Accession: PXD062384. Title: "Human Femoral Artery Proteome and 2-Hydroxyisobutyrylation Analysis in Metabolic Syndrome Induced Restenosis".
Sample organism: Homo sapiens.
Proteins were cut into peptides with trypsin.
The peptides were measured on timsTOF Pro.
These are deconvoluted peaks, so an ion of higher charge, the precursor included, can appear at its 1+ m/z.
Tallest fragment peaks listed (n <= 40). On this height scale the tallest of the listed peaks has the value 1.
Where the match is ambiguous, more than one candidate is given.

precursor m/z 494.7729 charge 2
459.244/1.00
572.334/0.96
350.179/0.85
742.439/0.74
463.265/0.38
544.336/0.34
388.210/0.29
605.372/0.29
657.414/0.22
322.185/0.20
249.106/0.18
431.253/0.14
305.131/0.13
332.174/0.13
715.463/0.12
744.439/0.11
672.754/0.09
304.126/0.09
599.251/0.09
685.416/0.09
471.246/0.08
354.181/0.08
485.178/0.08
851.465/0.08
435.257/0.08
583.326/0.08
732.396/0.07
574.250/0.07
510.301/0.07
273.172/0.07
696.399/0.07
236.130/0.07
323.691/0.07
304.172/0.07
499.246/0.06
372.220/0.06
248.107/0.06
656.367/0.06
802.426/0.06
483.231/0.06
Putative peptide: HLHAILGPM
Estimated probability: 99%
Elemental formula: C45H73N13O10S; Calculated monoisotopic mass: 987.5324 Da; Bonds covered: 5 of 8; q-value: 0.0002; Protein: 1-phosphatidylinositol 4,5-bisphosphate phosphodiesterase delta-1 (PLCD1, P51178); Position in protein: 404-412; Protein's organism: Homo sapiens; Order not fixed by the main ion series: H1-H3, P8-M9
Fragment assignments: 388.210 is b3+ +HLH; 459.244 is b4+ +A; 572.334 is b5+ +I; 685.416 is b6+ +L; 742.439 is b7+ +G; 431.253 is a4+; 544.336 is a5+